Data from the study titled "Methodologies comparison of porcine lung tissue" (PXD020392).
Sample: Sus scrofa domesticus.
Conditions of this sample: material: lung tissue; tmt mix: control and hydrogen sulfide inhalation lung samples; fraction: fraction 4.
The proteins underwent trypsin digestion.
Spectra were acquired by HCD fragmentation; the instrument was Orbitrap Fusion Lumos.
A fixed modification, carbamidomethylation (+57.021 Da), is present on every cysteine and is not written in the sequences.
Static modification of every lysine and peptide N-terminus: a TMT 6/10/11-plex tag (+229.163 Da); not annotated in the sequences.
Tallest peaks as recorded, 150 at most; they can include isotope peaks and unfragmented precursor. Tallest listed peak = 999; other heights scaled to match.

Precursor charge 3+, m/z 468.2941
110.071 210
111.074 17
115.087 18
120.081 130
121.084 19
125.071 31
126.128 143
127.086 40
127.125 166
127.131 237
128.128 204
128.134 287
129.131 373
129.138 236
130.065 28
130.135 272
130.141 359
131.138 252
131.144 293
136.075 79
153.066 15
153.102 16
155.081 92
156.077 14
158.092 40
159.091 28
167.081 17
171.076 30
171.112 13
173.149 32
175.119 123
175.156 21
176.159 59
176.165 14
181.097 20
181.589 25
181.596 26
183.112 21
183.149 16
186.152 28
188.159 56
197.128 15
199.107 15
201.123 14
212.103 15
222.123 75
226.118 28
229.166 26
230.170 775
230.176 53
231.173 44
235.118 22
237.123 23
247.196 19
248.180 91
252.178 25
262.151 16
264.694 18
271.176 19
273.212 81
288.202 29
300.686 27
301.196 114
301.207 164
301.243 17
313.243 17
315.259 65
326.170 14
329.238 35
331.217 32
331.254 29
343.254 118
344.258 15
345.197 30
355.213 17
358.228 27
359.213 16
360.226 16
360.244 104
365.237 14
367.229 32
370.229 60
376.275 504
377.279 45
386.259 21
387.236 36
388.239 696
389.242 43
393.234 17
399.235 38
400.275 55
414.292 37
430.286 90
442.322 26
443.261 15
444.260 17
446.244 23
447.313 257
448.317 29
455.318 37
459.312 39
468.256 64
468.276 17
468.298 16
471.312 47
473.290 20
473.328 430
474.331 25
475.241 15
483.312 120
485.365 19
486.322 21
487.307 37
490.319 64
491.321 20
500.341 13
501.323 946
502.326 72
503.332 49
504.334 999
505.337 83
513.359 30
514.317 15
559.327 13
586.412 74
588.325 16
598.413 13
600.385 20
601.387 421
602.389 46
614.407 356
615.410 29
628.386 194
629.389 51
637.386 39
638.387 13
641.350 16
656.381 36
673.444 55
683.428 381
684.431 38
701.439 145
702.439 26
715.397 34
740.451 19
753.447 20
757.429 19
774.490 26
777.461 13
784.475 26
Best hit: ASLLSTPGAK, probability 99%
Theoretical neutral mass: 1401.8597 Da | Error: +0.5 ppm | Cleavages seen: 9 of 9 | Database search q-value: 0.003
Assigned peaks: 126.128 [reporter], 127.086 [int. PG-CO], 127.125 [reporter], 127.131 [reporter], 128.128 [reporter], 128.134 [reporter], 129.131 [reporter], 129.138 [reporter], 130.135 [reporter], 130.141 [reporter], 131.138 [reporter], 131.144 [reporter], 155.081 [int. PG], 171.112 [int. TP-CO], 181.097 [int. TP-H2O], 183.112 [int. SL-H2O], 199.107 [int. TP], 201.123 [int. SL], 226.118 [int. PGA], 230.170 [intact tag], 231.173 [intact tag 13C], 273.212 [a1], 301.196 [y4++], 301.207 [b1], 360.244 [a2], 370.229 [b2-H2O], 376.275 [y1], 377.279 [y1 13C], 388.239 [b2], 389.242 [b2 13C], 430.286 [y2-NH3], 443.261 [y7-NH3++], 447.313 [y2], 448.317 [y2 13C], 473.328 [a3], 474.331 [a3 13C], 483.312 [b3-H2O], 486.322 [y3-H2O], 487.307 [y3-NH3], 501.323 [b3], 502.326 [b3 13C], 503.332 [b3 13C2], 504.334 [y3], 505.337 [y3 13C], 586.412 [a4], 601.387 [y4], 602.389 [y4 13C], 614.407 [b4], 615.410 [b4 13C], 673.444 [a5], 683.428 [b5-H2O], 684.431 [b5-H2O 13C], 701.439 [b5], 702.439 [b5 13C], 784.475 [b6-H2O]